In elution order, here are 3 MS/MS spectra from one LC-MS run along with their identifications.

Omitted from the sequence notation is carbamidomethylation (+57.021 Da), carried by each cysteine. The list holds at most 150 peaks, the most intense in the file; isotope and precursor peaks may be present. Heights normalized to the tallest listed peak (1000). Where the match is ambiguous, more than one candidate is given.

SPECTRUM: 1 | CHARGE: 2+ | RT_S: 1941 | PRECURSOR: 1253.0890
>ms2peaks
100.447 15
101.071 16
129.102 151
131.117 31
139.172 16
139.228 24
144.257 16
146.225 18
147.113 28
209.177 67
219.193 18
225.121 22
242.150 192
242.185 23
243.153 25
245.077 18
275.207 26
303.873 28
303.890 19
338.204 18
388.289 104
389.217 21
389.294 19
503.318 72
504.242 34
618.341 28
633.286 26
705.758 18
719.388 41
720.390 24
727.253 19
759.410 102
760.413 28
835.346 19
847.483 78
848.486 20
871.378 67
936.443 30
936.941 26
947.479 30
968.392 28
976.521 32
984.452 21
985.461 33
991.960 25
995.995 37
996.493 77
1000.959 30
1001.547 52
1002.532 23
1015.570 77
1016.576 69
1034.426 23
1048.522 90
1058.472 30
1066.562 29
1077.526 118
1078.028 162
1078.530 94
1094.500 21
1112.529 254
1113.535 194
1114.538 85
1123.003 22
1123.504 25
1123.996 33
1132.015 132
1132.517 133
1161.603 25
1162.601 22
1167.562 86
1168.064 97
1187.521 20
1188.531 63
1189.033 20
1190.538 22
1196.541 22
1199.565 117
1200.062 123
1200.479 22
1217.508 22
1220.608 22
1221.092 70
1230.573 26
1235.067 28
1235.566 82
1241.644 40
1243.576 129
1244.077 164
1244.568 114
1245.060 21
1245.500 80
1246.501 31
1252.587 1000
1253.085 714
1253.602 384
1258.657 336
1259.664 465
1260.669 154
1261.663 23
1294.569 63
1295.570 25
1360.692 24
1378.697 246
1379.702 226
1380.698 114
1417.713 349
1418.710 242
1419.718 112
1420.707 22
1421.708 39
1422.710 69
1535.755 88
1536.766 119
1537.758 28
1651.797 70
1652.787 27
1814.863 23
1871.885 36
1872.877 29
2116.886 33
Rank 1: IQFDEGYDNYPGQEKTDDLKK as its M+2 isotope
Confidence in the match: very likely, 95%
Annotation: y11 M+1 (1259.664), y11 (1258.657), b2 (242.150), precursor-17^2 M+1 (1244.077), y11 M+2 (1260.669), y1-18 (129.102), precursor-17^2 (1243.576), y13 M+1 (1536.766), y3 (388.289), y13 (1535.755), b10 (1245.500), y7 (847.483), y4 (503.318), y12 M+1 (1422.710), y6 (719.388), y11-17 (1241.644), y12 (1421.708), b4 (504.242), y19-17^2 M+2 (1123.996), y8 (976.521), b10 M+1 (1246.501), y1 (147.113), b8 (968.392), y5 (618.341), y13 M+2 (1537.758), b5 (633.286), y2 (275.207), y17-17^2 (991.960), y10 (1161.603), y19-17^2 M+1 (1123.504), b2 M+1 (243.153), y6 M+1 (720.390), y11 M+3 (1261.663), b2-17 (225.121), y19-17^2 (1123.003), a10 (1217.508), y10 M+1 (1162.601), b3 (389.217), y7 M+1 (848.486), y3 M+1 (389.294), b7-18 (835.346), imm(Q) (101.071)

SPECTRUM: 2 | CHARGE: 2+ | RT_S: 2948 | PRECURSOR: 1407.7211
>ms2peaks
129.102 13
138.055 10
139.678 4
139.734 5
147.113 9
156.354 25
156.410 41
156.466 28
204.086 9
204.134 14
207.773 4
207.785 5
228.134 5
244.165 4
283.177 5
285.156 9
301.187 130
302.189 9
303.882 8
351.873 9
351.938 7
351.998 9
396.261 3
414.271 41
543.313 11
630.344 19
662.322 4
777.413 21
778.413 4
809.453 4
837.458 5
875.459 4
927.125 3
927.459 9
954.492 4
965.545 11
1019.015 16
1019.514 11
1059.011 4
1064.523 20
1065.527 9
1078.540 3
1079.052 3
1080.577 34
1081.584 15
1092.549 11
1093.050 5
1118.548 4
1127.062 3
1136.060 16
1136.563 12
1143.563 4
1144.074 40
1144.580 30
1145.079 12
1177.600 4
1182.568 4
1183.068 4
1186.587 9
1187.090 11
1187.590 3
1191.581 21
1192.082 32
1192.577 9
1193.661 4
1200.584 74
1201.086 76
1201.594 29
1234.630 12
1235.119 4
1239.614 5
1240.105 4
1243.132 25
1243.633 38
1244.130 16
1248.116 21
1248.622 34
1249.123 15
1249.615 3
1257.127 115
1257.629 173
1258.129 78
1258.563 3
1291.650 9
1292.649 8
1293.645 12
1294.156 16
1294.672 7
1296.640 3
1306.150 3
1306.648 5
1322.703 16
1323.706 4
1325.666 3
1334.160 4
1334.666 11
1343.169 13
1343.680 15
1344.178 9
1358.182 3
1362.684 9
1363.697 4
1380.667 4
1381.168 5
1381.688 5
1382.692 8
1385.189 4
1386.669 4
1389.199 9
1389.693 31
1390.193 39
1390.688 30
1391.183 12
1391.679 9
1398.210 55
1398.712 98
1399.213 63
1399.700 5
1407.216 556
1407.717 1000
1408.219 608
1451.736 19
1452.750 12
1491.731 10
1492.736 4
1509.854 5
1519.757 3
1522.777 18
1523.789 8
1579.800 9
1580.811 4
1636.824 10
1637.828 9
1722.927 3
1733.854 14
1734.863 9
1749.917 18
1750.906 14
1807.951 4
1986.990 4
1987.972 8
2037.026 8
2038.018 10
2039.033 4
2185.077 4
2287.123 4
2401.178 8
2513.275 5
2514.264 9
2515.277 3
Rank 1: VQGLEGPRKDLEEAGGLGTEFSELPGK as its M+1 isotope
Confidence in the match: near certain, 99%
Annotation: precursor^2 M+1 (1407.717), precursor^2 M+2 (1408.219), precursor^2 (1407.216), b24^2 M+1 (1257.629), y3 (301.187), b24^2 (1257.127), precursor-18^2 M+1 (1398.712), b24^2 M+2 (1258.129), b23^2 M+1 (1201.086), b23^2 (1200.584), precursor-18^2 M+2 (1399.213), precursor-18^2 (1398.210), y4 (414.271), y22^2 (1144.074), b10 (1080.577), b24-18^2 M+1 (1248.622), b23-18^2 M+1 (1192.082), y22^2 M+1 (1144.580), b23^2 M+2 (1201.594), b23-18^2 (1191.581), y7 (777.413), b24-18^2 (1248.116), y10 (1064.523), y6 (630.344), b13 (1451.736), b17 (1749.917), b14 (1522.777), b22^2 (1136.060), y25^2 M+1 (1294.156), b12 (1322.703), b20^2 (1019.015), b10 M+1 (1081.584), b24-18^2 M+2 (1249.123), b17 M+1 (1750.906), y2 (204.134), y17 (1733.854), y1-18 (129.102), b22^2 M+1 (1136.563), y25^2 (1293.645), b13 M+1 (1452.750), y12 (1234.630), y22^2 M+2 (1145.079), b20^2 M+1 (1019.514), b26^2 M+1 (1334.666), b9 (965.545), y5 (543.313), b21^2 (1092.549), b16 (1636.824), b20 M+1 (2038.018), y15 (1491.731), y13 (1291.650), b23-18^2 M+2 (1192.577), b15 (1579.800), y14 (1362.684), y1 (147.113), y10 M+1 (1065.527), y17 M+1 (1734.863), y3 M+1 (302.189), b3 (285.156), b16 M+1 (1637.828), b20 (2037.026), b14 M+1 (1523.789), y13 M+1 (1292.649), b2 (228.134), b21^2 M+1 (1093.050), y3-18 (283.177), b8 (837.458), b20 M+2 (2039.033), b17^2 (875.459), y15 M+1 (1492.736), b15 M+1 (1580.811), b11 (1193.661), b19^2 (954.492), y14 M+1 (1363.697), y11 (1177.600), y7 M+1 (778.413), b26^2 (1334.160), b12 M+1 (1323.706), b24-18^2 M+3 (1249.615), b25-18^2 (1296.640), b22-18^2 (1127.062), y4-18 (396.261)

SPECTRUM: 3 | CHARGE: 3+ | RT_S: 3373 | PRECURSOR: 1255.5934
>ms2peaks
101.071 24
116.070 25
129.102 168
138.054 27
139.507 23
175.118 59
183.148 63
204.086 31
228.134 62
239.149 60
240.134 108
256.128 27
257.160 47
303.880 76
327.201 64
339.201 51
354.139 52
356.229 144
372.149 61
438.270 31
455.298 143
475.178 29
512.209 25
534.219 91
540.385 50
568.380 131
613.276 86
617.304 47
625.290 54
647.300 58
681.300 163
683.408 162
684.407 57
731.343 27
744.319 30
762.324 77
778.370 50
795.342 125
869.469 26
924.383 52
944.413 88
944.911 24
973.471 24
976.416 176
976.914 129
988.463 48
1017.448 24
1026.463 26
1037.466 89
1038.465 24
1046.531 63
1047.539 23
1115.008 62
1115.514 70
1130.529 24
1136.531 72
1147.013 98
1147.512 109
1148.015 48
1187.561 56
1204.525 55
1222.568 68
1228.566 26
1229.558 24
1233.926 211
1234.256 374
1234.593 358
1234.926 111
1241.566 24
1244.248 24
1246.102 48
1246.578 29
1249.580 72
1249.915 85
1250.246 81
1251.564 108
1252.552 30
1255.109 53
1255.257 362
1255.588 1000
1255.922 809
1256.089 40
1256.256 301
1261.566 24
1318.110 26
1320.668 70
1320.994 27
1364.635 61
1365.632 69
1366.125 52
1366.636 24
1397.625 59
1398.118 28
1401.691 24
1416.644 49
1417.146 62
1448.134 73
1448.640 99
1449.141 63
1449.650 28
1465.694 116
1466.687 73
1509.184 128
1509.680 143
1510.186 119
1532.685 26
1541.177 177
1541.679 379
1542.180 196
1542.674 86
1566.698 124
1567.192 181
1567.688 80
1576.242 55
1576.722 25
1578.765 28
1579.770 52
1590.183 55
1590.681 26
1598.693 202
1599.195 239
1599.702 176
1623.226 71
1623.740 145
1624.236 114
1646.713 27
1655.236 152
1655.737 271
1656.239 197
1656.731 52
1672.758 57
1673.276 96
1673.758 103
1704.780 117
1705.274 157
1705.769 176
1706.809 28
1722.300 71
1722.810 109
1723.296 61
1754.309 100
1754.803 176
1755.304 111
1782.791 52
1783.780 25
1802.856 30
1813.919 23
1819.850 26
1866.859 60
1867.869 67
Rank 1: KQVVIDGETCLLDILDTAGQEEYSAMRDQYM(ox)R as its M+1 isotope
Confidence in the match: very likely, 85%
Not ruled out: something else [long shot, 15%]
Annotation: precursor^3 M+1 (1255.588), precursor^3 M+2 (1255.922), y26^2 M+1 (1541.679), precursor-64^3 M+1 (1234.256), precursor^3 (1255.257), precursor-64^3 M+2 (1234.593), precursor^3 M+3 (1256.256), y28^2 M+1 (1655.737), y27^2 M+1 (1599.195), precursor-64^3 (1233.926), y27^2 (1598.693), y28^2 M+2 (1656.239), y26^2 M+2 (1542.180), y27-64^2 M+1 (1567.192), y26^2 (1541.177), y27^2 M+2 (1599.702), y29^2 M+2 (1705.769), y30^2 M+1 (1754.803), y16^2 (976.416), b6 (683.408), y29^2 M+1 (1705.274), y28^2 (1655.236), y28-64^2 M+1 (1623.740), b3 (356.229), b4 (455.298), y26-64^2 M+1 (1509.680), b5 (568.380), y16^2 M+1 (976.914), y26-64^2 (1509.184), y27-64^2 (1566.698), y26-64^2 M+2 (1510.186), y29^2 (1704.780), y28-64^2 M+2 (1624.236), y30^2 M+2 (1755.304), precursor-64^3 M+3 (1234.926), y30-64^2 M+1 (1722.810), y19^2 M+1 (1147.512), b2-17 (240.134), y30^2 (1754.309), y19^2 (1147.013), y16-64^2 (944.413), y26^2 M+3 (1542.674), y4 (613.276), precursor-17^3 M+1 (1249.915), precursor-17^3 M+2 (1250.246), y27-64^2 M+2 (1567.688), precursor-17^3 (1249.580), y30-64^2 (1722.300), y28-64^2 (1623.226), y19-64^2 M+1 (1115.514), y23-64^2 (1365.632), int(QVV) (327.201), y19-64^2 (1115.008), b2-18 (239.149), y1 (175.118), y23^2 (1397.625), b6 M+1 (684.407), b28^2 (1576.242), y20^2 (1204.525), y27-17^2 (1590.183), y23-64^2 M+1 (1366.125), y28^2 M+3 (1656.731), b3-17 (339.201), a5 (540.385), y19^2 M+2 (1148.015), b2 (257.160), b4-17 (438.270), y21-17^2 (1252.552), y23^2 M+1 (1398.118), y28-17^2 (1646.713), y27-17^2 M+1 (1590.681), b8 (869.469), imm(Q) (101.071), y16-64^2 M+1 (944.911), y23-64^2 M+2 (1366.636)

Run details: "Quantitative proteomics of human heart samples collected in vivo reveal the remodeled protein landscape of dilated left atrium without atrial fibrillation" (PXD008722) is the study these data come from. The specimen is from Homo sapiens. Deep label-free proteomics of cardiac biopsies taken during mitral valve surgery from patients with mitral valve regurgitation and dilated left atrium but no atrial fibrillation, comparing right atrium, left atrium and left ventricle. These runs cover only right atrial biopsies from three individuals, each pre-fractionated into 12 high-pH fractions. Digestion of the proteins employed trypsin. How were the spectra acquired? On Q Exactive, using HCD.